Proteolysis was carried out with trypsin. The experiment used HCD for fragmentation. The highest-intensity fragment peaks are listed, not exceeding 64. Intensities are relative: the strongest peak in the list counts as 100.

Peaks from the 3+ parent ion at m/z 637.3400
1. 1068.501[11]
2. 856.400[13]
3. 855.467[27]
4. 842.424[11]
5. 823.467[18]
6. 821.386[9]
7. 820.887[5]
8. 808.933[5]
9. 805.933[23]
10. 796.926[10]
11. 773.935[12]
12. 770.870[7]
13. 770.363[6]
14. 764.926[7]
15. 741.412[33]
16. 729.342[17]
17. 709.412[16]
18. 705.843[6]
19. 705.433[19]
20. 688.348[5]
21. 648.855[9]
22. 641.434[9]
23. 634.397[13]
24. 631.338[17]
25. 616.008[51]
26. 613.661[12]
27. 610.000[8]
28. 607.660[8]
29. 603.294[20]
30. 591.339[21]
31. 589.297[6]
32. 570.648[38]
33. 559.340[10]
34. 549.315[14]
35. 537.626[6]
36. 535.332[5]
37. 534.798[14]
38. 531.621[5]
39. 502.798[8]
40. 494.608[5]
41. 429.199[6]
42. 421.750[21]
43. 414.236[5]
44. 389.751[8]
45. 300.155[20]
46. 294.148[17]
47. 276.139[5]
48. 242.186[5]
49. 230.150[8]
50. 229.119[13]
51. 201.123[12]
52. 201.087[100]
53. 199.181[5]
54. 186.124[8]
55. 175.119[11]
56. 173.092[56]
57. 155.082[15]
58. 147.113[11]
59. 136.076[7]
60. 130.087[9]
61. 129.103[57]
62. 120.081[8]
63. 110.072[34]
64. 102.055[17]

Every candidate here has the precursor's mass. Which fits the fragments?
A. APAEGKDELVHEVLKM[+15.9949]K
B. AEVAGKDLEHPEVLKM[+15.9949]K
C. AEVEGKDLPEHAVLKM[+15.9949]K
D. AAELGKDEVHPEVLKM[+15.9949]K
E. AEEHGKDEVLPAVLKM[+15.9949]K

C.

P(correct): 99%
Peak identities: 102.055 immonium E, 110.072 immonium H, 129.103 y1-H2O, 130.087 y1-NH3, 147.113 y1, 173.092 a2, 186.124 int. GK, 201.087 b2, 201.123 int. EV-CO, 229.119 int. EV, 230.150 y2-CH4SO, 242.186 int. LK, 276.139 y2-H2O, 294.148 y2, 300.155 b3, 389.751 y7-CH4SO(2+), 414.236 int. VEGK, 421.750 y7(2+), 429.199 b4, 502.798 y9-CH4SO(2+), 534.798 y9(2+), 535.332 y4, 537.626 y14(3+), 559.340 y10-CH4SO(2+), 570.648 y15(3+), 591.339 y10(2+), 603.294 b11(2+), 613.661 y16(3+), 616.008 parent-CH4SO(3+), 631.338 parent-H2O(3+), 634.397 y5, 641.434 y6-CH4SO, 648.855 y11(2+), 688.348 b13(2+), 705.433 y6, 709.412 y13-CH4SO(2+), 729.342 b7, 741.412 y13(2+), 773.935 y14-CH4SO(2+), 796.926 y14-H2O(2+), 805.933 y14(2+), 808.933 b15(2+), 823.467 y15-CH4SO(2+), 842.424 b8, 855.467 y15(2+)